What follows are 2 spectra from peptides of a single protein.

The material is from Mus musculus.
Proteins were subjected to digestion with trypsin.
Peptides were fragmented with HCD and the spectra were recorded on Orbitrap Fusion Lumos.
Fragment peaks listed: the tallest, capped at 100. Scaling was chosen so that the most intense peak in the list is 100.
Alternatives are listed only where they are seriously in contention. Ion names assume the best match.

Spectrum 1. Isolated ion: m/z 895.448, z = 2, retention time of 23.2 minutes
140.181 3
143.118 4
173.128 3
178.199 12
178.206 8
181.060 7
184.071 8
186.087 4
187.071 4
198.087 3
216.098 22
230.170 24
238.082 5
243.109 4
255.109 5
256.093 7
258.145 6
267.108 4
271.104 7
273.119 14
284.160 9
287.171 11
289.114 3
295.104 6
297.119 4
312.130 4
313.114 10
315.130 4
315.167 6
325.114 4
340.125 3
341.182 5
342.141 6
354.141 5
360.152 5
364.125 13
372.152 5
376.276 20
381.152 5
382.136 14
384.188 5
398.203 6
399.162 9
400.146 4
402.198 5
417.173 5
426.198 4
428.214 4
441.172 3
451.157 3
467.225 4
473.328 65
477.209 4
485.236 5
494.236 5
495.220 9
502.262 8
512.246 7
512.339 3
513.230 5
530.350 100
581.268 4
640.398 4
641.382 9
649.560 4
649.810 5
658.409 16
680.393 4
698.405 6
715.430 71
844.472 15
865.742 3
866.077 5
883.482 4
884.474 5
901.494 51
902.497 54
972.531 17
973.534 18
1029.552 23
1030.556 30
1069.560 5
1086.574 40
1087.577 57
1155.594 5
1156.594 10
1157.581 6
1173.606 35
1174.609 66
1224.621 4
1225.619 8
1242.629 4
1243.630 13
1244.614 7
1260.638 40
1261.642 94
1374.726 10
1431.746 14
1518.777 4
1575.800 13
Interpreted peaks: internal QG 186.087 | internal GE 187.071 | b2-H2O 198.087 | b2 216.098 | whole tag 230.170 | internal GQG 243.109 | b3-H2O 255.109 | b3-NH3 256.093 | internal SGL 258.145 | b3 273.119 | internal SSGG 289.114 | internal EGQ-H2O 297.119 | internal EGQ 315.130 | internal GSGL 315.167 | b4-H2O 342.141 | b4 360.152 | internal GEGQ 372.152 | y1 376.276 | b5-H2O 399.162 | b5-NH3 400.146 | b5 417.173 | y2 473.328 | b6-H2O 512.246 | y3-H2O 512.339 | b6-NH3 513.230 | y3 530.350 | y4-H2O 640.398 | y4-NH3 641.382 | y4 658.409 | y5-NH3 698.405 | y5 715.430 | y6 844.472 | y7-H2O 883.482 | y7-NH3 884.474 | y7 901.494 | y7 isotope 902.497 | y8 972.531 | y8 isotope 973.534 | y9 1029.552 | y10 1086.574 | y11-H2O 1155.594 | y11 1173.606 | y12-H2O 1242.629 | y12 1260.638
Best hit: SQGSGLSSGGAGEGQGPK[TMT6plex] 0.99

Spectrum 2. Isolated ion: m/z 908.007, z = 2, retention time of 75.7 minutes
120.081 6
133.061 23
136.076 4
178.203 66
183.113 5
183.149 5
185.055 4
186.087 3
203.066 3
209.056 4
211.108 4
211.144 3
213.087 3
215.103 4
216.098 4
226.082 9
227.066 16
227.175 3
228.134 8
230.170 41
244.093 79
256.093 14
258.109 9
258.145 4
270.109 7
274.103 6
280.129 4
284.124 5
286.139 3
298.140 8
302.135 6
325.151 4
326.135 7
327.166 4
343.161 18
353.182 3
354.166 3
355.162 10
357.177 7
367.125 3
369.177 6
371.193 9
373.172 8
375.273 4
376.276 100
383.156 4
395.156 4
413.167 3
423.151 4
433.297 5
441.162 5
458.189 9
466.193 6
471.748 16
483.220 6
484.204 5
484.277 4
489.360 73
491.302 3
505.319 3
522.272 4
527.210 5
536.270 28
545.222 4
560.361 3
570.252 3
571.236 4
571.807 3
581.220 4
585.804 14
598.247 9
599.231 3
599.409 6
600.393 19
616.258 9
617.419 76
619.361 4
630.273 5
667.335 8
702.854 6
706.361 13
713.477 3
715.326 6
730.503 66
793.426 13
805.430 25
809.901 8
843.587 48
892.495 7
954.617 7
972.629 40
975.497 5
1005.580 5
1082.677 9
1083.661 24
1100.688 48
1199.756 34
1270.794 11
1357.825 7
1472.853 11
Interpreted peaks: internal DS-H2O 185.055 | internal DS 203.066 | internal VD 215.103 | a2 216.098 | b2-H2O 226.082 | b2-NH3 227.066 | internal LL 227.175 | internal QV 228.134 | whole tag 230.170 | b2 244.093 | internal DSA-H2O 256.093 | internal QE 258.109 | internal SAV 258.145 | internal DSA 274.103 | internal VDS-H2O 284.124 | internal VDS 302.135 | b3-H2O 325.151 | b3-NH3 326.135 | b3 343.161 | internal QEL-H2O 353.182 | internal VQE 357.177 | internal QEL 371.193 | internal VDSA 373.172 | y1 376.276 | b4-NH3 441.162 | b4 458.189 | internal QELL 484.277 | y2 489.360 | b5-H2O 527.210 | b5 545.222 | b6-H2O 598.247 | b6-NH3 599.231 | y3-H2O 599.409 | b6 616.258 | y3 617.419 | y4-NH3 713.477 | b7 715.326 | y4 730.503 | y5 843.587 | y6-H2O 954.617 | y6 972.629 | y7-H2O 1082.677 | y7-NH3 1083.661 | y7 1100.688 | y8 1199.756 | y9 1270.794 | y10 1357.825 | y11 1472.853
Best hit: DQVDSAVQELLQLK[TMT6plex] 0.99

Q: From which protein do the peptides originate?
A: Bifunctional glutamate/proline--tRNA ligase (Eprs1, Q8CGC7).